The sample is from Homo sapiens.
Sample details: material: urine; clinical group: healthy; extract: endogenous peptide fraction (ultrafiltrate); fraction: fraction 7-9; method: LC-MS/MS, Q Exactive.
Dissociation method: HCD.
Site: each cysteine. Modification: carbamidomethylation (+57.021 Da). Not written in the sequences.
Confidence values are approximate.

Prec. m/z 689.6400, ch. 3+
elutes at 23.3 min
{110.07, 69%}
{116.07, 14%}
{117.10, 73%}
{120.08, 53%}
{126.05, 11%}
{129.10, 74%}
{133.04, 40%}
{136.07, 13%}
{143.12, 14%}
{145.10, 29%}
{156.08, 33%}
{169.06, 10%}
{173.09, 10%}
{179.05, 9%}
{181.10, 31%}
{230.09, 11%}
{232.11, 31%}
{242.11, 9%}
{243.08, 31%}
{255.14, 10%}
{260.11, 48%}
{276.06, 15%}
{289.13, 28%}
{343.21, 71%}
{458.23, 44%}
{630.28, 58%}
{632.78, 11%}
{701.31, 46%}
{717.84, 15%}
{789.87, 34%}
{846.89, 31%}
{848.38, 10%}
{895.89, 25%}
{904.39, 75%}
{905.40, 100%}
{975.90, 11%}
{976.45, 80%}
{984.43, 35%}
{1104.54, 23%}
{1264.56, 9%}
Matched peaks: y3 +APR = 343.21, y4 +D = 458.23, y6 +GD = 630.28, y7 +A = 701.31, y8 +F = 848.38, y9 +G = 905.40, y10 +A = 976.45, y11 +K = 1104.54, y12 +C = 1264.56, y12++ = 632.78, y14++ +GL = 717.84, y16++ +GS = 789.87, y17++ +N = 846.89, y18++ +D = 904.39, y19++ +C = 984.43, b2 +VC = 260.11, y2-NH3 = 255.14, y18-NH3++ = 895.89, y19-NH3++ = 975.90, a2 = 232.11, int. CD = 276.06, int. CK = 289.13, imm F = 120.08, imm C(cam) = 133.04
Candidate sequences:
1. VCDNGSGLCKAGFAGDDAPR	99%
Modifications: only the fixed ones
Formula: C83H131N27O31S2
Calculated mass: 2065.8946 Da
Mass error: +1.7 ppm
Order not fixed by the main ion series: G5-S6, G7-L8, G15-D16, A18-R20